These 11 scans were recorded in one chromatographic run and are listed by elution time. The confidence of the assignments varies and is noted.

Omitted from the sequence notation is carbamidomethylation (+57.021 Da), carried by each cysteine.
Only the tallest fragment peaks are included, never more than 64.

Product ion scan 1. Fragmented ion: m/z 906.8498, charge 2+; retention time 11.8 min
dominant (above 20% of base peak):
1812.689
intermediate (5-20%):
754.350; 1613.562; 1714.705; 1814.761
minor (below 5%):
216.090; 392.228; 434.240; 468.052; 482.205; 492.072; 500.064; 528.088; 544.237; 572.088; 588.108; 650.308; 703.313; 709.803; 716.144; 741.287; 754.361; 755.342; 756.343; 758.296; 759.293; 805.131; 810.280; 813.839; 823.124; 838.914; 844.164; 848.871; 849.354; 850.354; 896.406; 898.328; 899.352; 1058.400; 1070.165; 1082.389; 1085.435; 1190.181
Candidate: AKPPS(ph)S(ph)SSTCTDSATR
Assignment confidence: 0.25
Competing matches: AKPPS(ph)SSS(ph)TCTDSATR [0.10]; AKPPSS(ph)SS(ph)TCTDSATR [0.10]; AKPPS(ph)SS(ph)STCTDSATR [0.05]
Fragment matches, assuming the first:
- y4, 434.24
- y6, 650.31
- y10, 1085.44
- y14, 1613.56
- y14-H3PO4 2+, 758.30
- precursor-NH3 2+, 898.33
- precursor, 1812.69

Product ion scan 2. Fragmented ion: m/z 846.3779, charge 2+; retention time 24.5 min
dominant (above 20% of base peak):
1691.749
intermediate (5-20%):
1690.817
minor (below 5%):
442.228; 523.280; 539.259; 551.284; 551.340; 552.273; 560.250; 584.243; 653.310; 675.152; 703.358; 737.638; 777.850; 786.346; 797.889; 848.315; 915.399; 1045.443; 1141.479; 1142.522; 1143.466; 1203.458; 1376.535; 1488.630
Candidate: HYLHPEEPEY(ph)LGK
Assignment confidence: 0.90
PTMs: phosphorylation on Y10 | Mass error: +1.2 ppm | Intensity explained: 70% | Organism: Homo sapiens
Fragment matches:
- y4, 560.25
- y6, 786.35
- y7, 915.40
- y9, 1141.48
- y12 2+, 777.85
- b11, 1488.63
- precursor, 1691.75

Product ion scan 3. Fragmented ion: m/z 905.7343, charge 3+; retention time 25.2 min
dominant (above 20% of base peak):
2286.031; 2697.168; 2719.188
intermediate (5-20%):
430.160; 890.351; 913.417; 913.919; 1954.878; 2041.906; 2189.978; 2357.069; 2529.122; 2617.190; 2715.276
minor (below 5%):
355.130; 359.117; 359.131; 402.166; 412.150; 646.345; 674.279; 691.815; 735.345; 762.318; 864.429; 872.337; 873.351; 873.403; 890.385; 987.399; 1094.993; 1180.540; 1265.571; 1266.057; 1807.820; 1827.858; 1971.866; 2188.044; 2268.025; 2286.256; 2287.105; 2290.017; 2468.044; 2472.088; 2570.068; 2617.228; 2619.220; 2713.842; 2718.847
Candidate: GEGDAPFSEPGTTSTQRPSS(ph)PETATK
Assignment confidence: 0.65
Competing matches: GEGDAPFSEPGTTSTQRPS(ph)SPETATK [0.20]; GEGDAPFSEPGTTST(ph)QRPSSPETATK [0.05]
Organism: Homo sapiens
Fragment matches, assuming the first:
- y6, 646.35
- y12 2+, 691.82
- y13 2+, 735.35
- y17 2+, 913.42
- y18, 1954.88
- y19, 2041.91
- y20 2+, 1094.99
- y21, 2286.03
- y22, 2357.07
- y23, 2472.09
- y24, 2529.12
- b4, 359.12
- b5, 430.16
- b7, 674.28
- b9, 890.35
- b10, 987.40
- b24, 2468.04
- y17-H2O, 1807.82
- y17-H3PO4 2+, 864.43
- y21-H3PO4, 2188.04
- y21-H2O, 2268.03
- b5-H2O, 412.15
- b9-H2O, 872.34
- b20-H3PO4, 1971.87
- y17 2+ isotope, 913.92

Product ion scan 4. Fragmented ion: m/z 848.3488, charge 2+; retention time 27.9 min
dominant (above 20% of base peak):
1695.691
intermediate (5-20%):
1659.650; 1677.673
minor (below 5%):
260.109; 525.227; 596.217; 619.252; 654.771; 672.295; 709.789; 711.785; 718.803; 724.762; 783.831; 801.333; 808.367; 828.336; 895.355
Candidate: MQQHFEFEY(ph)QTK
Assignment confidence: 0.85
Competing matches: MQQHFEFEYQT(ph)K [0.05]
PTMs: phosphorylation on Y9 | Mass error: +1.8 ppm | Intensity explained: 87% | Organism: Homo sapiens
Fragment matches, assuming the first:
- y4, 619.25
- y6, 895.36
- y9 2+, 654.77
- y10 2+, 718.80
- b2, 260.11
- b4, 525.23
- b5, 672.30
- b6, 801.33
- b10 2+, 724.76
- y10-H2O 2+, 709.79
- precursor, 1695.69

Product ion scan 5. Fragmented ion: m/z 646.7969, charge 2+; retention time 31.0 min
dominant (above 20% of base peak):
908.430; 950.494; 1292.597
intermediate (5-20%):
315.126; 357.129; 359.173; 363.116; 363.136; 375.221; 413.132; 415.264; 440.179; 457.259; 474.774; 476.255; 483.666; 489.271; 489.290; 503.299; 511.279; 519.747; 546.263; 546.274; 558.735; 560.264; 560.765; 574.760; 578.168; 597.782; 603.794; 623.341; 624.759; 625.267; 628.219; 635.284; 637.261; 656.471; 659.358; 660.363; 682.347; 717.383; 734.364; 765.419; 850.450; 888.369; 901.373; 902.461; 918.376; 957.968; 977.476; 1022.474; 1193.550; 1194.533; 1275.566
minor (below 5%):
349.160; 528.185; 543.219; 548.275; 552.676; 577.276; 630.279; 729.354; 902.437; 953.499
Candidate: VY(ph)GQYLNLDK
Assignment confidence: 0.90
PTMs: phosphorylation on Y2 | Mass error: -4.4 ppm | Intensity explained: 30% | Organism: Homo sapiens
Fragment matches:
- y3, 375.22
- y4, 489.27
- y6, 765.42
- y8, 950.49
- b4, 528.19
- b7, 918.38
- precursor, 1292.60

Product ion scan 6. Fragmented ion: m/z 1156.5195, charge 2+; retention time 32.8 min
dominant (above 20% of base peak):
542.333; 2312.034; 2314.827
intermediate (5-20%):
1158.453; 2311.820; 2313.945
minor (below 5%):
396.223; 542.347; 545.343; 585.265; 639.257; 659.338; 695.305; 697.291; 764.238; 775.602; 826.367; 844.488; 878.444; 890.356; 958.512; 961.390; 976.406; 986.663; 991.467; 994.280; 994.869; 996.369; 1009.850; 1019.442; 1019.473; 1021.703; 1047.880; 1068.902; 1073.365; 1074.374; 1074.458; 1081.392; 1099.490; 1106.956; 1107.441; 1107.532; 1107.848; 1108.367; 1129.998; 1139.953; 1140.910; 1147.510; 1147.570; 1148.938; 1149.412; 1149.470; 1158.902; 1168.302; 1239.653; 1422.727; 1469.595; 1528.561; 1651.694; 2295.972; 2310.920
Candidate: YLQEEENS(ph)PPSDSTIPGIQK
Assignment confidence: 0.60
Fragment matches:
- y5, 542.33
- y9, 958.51
- y12, 1239.65
- b8, 1073.37
- y13-NH3 2+, 695.31
- y14-H3PO4, 1422.73
- precursor-H3PO4 2+, 1107.53
- precursor-H2O 2+, 1147.51
- precursor, 2312.03
- b8 isotope, 1074.37

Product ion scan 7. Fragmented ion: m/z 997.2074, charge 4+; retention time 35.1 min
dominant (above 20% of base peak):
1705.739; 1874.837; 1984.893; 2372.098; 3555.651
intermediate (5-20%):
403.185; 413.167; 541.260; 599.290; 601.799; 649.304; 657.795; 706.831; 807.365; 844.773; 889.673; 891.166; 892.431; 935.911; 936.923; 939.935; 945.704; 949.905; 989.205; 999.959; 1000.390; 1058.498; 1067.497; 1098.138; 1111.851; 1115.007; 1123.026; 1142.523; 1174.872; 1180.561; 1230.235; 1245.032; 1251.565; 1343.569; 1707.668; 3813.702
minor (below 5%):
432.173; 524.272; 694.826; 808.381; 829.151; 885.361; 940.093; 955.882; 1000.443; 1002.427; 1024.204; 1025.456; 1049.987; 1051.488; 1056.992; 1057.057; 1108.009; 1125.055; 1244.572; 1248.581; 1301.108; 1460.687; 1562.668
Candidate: ATEEPEDVRSEAALDQEQITAAY(ph)SVEHNQLEAHPK
Assignment confidence: 0.90
PTMs: phosphorylation on Y23 | Mass error: -0.2 ppm | Intensity explained: 39% | Organism: Homo sapiens
Fragment matches:
- y10 2+, 601.80
- y16, 1874.84
- y18 2+, 1058.50
- y19 2+, 1123.03
- y21 2+, 1244.57
- y22 2+, 1301.11
- y31, 3555.65
- y33, 3813.70
- b12 2+, 657.80
- b15 2+, 807.37
- b17 2+, 935.91
- b18 2+, 999.96
- b21 2+, 1142.52
- b29 3+, 1098.14
- y18-NH3 2+, 1049.99
- b4-H2O, 413.17

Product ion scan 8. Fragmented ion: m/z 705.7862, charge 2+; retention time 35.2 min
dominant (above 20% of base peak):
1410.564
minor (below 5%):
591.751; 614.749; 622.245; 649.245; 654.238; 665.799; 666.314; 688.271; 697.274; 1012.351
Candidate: IREY(ph)FY(ph)GFR
Assignment confidence: 0.90
PTMs: phosphorylation on Y4 and phosphorylation on Y6 | Mass error: +0.6 ppm | Intensity explained: 92% | Organism: Homo sapiens
Fragment matches:
- y4, 622.25
- y6, 1012.35
- y8 2+, 649.25
- precursor-NH3 2+, 697.27
- precursor, 1410.56

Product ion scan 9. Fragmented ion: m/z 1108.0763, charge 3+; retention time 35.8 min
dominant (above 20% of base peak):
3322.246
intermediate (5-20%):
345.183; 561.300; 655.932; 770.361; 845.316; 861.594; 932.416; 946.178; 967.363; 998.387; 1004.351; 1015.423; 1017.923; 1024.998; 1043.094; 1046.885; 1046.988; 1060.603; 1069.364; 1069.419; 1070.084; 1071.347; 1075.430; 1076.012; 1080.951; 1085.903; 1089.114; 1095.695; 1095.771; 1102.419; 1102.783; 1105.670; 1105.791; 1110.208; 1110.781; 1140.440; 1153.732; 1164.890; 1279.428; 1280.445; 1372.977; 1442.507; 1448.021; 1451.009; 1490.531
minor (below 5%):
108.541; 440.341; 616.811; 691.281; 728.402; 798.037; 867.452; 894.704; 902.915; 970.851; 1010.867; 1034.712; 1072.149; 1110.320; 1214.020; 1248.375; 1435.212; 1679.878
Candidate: STGVS(ph)FWTQDSDENEQEQQSDTEEGS(ph)NK
Assignment confidence: 0.15
Competing matches: STGVSFWTQDSDENEQEQQS(ph)DTEEGS(ph)NK [0.10]; S(ph)TGVSFWTQDSDENEQEQQSDTEEGS(ph)NK [0.05]; STGVSFWTQDSDENEQEQQSDT(ph)EEGS(ph)NK [0.05]
Fragment matches, assuming the first:
- b4, 345.18
- b7, 845.32
- precursor-H3PO4 3+, 1075.43
- precursor-NH3 3+, 1102.42

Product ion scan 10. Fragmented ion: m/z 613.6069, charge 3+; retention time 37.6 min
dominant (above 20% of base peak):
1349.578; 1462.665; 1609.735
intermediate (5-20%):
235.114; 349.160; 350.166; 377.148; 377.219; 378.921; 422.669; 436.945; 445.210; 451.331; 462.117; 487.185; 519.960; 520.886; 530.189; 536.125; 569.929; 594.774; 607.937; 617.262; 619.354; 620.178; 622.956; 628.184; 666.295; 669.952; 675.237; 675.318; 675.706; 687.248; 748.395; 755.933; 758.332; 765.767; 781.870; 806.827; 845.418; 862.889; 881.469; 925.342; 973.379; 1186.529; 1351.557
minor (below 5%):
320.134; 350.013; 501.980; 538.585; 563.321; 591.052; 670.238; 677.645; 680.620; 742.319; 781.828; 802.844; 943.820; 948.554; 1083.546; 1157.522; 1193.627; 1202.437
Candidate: GGDFLY(ph)SDREIEVMK
Assignment confidence: 0.90
Competing matches: GGDFLYS(ph)DREIEVMK [0.05]
PTMs: phosphorylation on Y6 | Mass error: +1.7 ppm | Intensity explained: 47% | Organism: Homo sapiens
Fragment matches, assuming the first:
- y3, 377.22
- y5, 619.35
- y6, 748.40
- y10, 1349.58
- y11, 1462.67
- y12, 1609.74
- y13 2+, 862.89
- b4, 377.15
- y10-H2O 2+, 666.30
- b10-H2O, 1202.44
- precursor-NH3 3+, 607.94

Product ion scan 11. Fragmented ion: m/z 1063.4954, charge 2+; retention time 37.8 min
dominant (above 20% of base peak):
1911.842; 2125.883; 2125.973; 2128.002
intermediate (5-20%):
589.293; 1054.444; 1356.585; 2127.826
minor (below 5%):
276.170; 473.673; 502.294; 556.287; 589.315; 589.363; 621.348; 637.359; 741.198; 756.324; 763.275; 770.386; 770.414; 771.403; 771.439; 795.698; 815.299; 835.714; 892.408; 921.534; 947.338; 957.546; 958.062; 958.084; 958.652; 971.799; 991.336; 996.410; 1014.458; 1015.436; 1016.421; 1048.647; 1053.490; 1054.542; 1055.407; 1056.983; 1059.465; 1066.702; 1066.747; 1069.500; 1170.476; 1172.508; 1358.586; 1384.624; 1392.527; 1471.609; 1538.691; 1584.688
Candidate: TLPETLDPAEY(ph)NISPETR
Assignment confidence: 0.90
PTMs: phosphorylation on Y11 | Mass error: +6.9 ppm | Intensity explained: 46% | Organism: Homo sapiens
Fragment matches:
- y2, 276.17
- y5, 589.29
- y8, 1059.47
- y11, 1356.59
- y12, 1471.61
- y13, 1584.69
- y16, 1911.84
- b7, 770.39
- y9-H2O, 1170.48
- b6-H2O, 637.36
- precursor, 2125.97

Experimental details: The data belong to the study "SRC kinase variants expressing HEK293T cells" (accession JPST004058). Sampled organism(s): Homo sapiens. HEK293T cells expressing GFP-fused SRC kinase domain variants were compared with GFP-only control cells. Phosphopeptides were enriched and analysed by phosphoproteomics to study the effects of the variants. Sample conditions: strain: HEK293T; material: cell lysate; extract: TiO2 phosphopeptide enrichment. The peptides come from proteins digested with trypsin.